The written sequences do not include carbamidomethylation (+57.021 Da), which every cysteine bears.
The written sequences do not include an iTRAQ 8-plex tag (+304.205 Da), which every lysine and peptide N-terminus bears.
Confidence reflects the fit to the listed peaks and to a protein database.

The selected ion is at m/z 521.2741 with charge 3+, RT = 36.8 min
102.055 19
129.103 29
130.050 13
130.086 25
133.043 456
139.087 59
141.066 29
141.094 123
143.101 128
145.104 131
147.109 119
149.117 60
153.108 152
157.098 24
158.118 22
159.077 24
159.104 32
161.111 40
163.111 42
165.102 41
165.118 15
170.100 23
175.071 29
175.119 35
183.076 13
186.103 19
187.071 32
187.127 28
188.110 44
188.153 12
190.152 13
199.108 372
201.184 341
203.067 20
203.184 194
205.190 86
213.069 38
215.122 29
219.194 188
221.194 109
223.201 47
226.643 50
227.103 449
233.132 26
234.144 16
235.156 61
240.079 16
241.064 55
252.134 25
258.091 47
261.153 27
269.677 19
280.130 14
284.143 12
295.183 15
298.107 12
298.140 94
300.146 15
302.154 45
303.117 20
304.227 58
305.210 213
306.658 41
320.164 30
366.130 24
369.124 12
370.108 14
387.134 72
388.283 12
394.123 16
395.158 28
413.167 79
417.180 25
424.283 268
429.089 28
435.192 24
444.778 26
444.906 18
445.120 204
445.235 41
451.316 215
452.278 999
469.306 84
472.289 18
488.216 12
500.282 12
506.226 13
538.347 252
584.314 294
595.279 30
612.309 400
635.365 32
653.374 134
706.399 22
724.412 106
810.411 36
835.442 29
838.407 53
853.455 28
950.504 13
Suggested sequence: FCPEADSK
Chance of being right: 99%
Bond coverage: 7 of 7 | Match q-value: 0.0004 | Protein: Golgi apparatus protein 1 (Glg1, Q62638) | Protein positions: 883-890 | Neutral mass: 1560.800 Da
What each peak is: [(102.055, "immonium E"), (133.043, "immonium C(cam)"), (269.677, "y2++"), (280.130, "PEA-H2O internal"), (298.140, "PEA internal"), (305.210, "cleaved tag"), (369.124, "CPE-H2O internal"), (387.134, "CPE internal"), (413.167, "PEAD internal"), (424.283, "a1"), (451.316, "y1"), (452.278, "b1"), (538.347, "y2"), (584.314, "a2"), (612.309, "b2"), (635.365, "y3-H2O"), (653.374, "y3"), (706.399, "y4-H2O"), (724.412, "y4"), (810.411, "a4"), (835.442, "y5-H2O"), (838.407, "b4"), (853.455, "y5"), (950.504, "y6")]

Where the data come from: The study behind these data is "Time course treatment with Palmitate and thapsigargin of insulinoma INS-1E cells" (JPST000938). The sample was prepared from Rattus rattus. Sample conditions: material: INS-1E insulinoma cells; strain: INS-1E. Peptides were produced with trypsin as the protease. For these measurements the instrument was LTQ Orbitrap Velos and fragmentation was done by HCD.